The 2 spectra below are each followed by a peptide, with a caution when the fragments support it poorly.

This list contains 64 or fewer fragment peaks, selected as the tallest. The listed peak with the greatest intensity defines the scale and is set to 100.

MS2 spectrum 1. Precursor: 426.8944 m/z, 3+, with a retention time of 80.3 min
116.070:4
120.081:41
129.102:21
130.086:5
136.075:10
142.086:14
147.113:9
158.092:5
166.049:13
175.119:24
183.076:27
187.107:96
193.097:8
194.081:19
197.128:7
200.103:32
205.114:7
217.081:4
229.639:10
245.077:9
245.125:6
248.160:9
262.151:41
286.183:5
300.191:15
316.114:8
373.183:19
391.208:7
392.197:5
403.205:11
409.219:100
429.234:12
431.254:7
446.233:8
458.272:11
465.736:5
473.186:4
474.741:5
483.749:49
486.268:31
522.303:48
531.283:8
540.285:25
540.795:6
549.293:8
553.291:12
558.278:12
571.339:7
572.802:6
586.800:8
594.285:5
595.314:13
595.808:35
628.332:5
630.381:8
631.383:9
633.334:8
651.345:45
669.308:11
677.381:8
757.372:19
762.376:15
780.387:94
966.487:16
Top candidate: AQLK[Carboxymethyl]EELFSR [more likely than not, 75%]
Fragment assignments: 175.119 (y(1) +R), 262.151 (y(2) +S), 409.219 (y(3) +F), 205.114 (y(3)^2+), 522.303 (y(4) +L), 651.345 (y(5) +E), 780.387 (y(6) +E), 966.487 (y(7) +K[Carboxymethyl]), 483.749 (y(7)^2+), 540.285 (y(8)^2+ +L), 200.103 (b(2) +AQ), 628.332 (b(5) +LK[Carboxymethyl]E), 757.372 (b(6) +E), 158.092 (y(1)-NH3), 245.125 (y(2)-NH3), 391.208 (y(3)-H2O), 392.197 (y(3)-NH3), 633.334 (y(5)-H2O), 762.376 (y(6)-H2O), 474.741 (y(7)-H2O^2+), 531.283 (y(8)-H2O^2+), 595.314 (y(9)-H2O^2+), 595.808 (y(9)-NH3^2+), 183.076 (b(2)-NH3), 300.191 (LK[Carboxymethyl] internal), 429.234 (LK[Carboxymethyl]E internal), 558.278 (LK[Carboxymethyl]EE internal), 120.081 (F immonium)

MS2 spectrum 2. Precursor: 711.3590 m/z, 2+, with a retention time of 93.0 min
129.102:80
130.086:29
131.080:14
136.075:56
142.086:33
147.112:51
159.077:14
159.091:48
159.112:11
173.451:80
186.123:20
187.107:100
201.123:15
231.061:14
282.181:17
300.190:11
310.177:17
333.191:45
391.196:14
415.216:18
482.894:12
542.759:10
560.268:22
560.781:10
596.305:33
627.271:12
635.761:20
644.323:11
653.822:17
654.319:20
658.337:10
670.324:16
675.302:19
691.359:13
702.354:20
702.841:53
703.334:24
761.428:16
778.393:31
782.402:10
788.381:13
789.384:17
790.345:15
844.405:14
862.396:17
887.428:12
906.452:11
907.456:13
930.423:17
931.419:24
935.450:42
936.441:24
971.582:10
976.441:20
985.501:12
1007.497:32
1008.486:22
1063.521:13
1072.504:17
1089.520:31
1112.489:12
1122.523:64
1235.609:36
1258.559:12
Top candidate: K[Carboxymethyl]LDTQSMNLWK [more likely than not, 75%]
Fragment assignments: 147.112 (y(1) +K), 333.191 (y(2) +W), 691.359 (y(5) +MNL), 778.393 (y(6) +S), 906.452 (y(7) +Q), 1007.497 (y(8) +T), 1122.523 (y(9) +D), 1235.609 (y(10) +L), 300.190 (b(2) +K[Carboxymethyl]L), 415.216 (b(3) +D), 644.323 (b(5) +TQ), 862.396 (b(7) +SM), 976.441 (b(8) +N), 1089.520 (b(9) +L), 129.102 (y(1)-H2O), 130.086 (y(1)-NH3), 282.181 (b(2)-H2O), 1072.504 (b(9)-NH3), 1258.559 (b(10)-NH3), 159.112 (a(1)), 702.354 (prec-H2O^2+), 702.841 (prec-NH3^2+), 159.091 (W immonium)

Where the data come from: Sample details: material: cell lysate; treatment: vehicle (DMSO); time: 4 h. Protein digestion was performed with trypsin. The mass spectrometer used for acquisition was Orbitrap Fusion.